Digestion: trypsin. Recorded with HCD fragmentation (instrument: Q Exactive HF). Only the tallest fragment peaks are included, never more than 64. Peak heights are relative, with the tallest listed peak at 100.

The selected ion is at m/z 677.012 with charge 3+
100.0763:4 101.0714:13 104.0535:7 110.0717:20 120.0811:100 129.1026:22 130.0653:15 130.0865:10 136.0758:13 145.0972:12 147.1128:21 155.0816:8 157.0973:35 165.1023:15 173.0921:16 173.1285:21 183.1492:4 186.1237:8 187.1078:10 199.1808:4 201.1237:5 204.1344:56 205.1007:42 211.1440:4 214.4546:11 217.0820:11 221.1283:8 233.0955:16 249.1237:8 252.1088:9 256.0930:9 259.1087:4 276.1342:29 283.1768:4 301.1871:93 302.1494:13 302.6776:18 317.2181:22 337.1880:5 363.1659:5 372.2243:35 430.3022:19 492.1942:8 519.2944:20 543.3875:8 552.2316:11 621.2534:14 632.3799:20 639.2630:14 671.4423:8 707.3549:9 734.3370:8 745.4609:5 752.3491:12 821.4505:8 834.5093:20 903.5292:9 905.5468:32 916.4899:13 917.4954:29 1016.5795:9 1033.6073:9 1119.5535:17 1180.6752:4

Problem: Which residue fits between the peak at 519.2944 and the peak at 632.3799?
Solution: Observed difference: 113.0855. Matching residue: leucine or isoleucine (L/I). Residue mass: 113.0841.

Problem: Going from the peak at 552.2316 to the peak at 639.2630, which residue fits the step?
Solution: A gap of 87.0314 fits serine (S), residue mass 87.0320.

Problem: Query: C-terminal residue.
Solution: Lysine, symbol K.

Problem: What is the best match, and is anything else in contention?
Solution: HNNWSLGTDTGTLLFAPGK
Probability correct: 99%

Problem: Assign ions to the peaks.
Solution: 110.0717 -> immonium H; 120.0811 -> immonium F; 129.1026 -> y1-H2O; 130.0865 -> y1-NH3; 147.1128 -> y1; 155.0816 -> PG internal; 173.1285 -> SL-CO internal; 186.1237 -> y2-H2O; 187.1078 -> y2-NH3; 201.1237 -> SL internal; 204.1344 -> y2; 217.0820 -> TD internal; 252.1088 -> b2; 283.1768 -> y3-H2O; 301.1871 -> y3; 372.2243 -> y4; 519.2944 -> y5; 552.2316 -> b4; 621.2534 -> b5-H2O; 632.3799 -> y6; 639.2630 -> b5; 734.3370 -> b6-H2O; 745.4609 -> y7; 752.3491 -> b6; 903.5292 -> y9
Likely also present: ATFQAYQILIGK, 2+, precursor 676.89. Ions: 173.0921 -> b2; 317.2181 -> y3; 430.3022 -> y4; 543.3875 -> y5; 671.4423 -> y6; 834.5093 -> y7; 905.5468 -> y8; 1033.6073 -> y9; 1180.6752 -> y10